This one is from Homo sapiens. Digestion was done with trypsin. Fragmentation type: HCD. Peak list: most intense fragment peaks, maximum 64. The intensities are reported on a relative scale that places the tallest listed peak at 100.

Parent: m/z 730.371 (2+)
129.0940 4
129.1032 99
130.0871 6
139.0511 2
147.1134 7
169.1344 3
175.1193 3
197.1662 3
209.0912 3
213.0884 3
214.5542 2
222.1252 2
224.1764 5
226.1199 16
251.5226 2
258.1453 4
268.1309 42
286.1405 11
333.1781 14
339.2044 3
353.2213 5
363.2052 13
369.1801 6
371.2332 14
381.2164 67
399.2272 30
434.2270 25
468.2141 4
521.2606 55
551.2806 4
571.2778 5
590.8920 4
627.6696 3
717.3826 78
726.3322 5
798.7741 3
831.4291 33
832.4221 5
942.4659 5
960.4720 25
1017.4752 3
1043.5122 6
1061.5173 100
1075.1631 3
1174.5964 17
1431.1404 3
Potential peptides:
* [Acetyl]-DKITENPVSTGEK (prob. 99%)
Modified residues: acetylation on the N-terminus
Monoisotopic mass: 1458.7202 Da
Protein match: ICOS ligand (ICOSLG, O75144)
Location: 240-252
Organism: Homo sapiens
Order taken from the database: D1-K2, P7-V8, G11-E12
Fragment annotation: 129.10 = y1-H2O, 130.09 = y1-NH3, 147.11 = y1, 258.15 = a2, 268.13 = b2-H2O, 286.14 = b2, 333.18 = y3, 371.23 = a3, 381.22 = b3-H2O, 399.23 = b3, 434.23 = y4, 521.26 = y5, 571.28 = internal PVSTGE, 717.38 = y7, 726.33 = b6-NH3, 831.43 = y8, 942.47 = y9-H2O, 960.47 = y9, 1043.51 = y10-H2O, 1061.52 = y10, 1174.60 = y11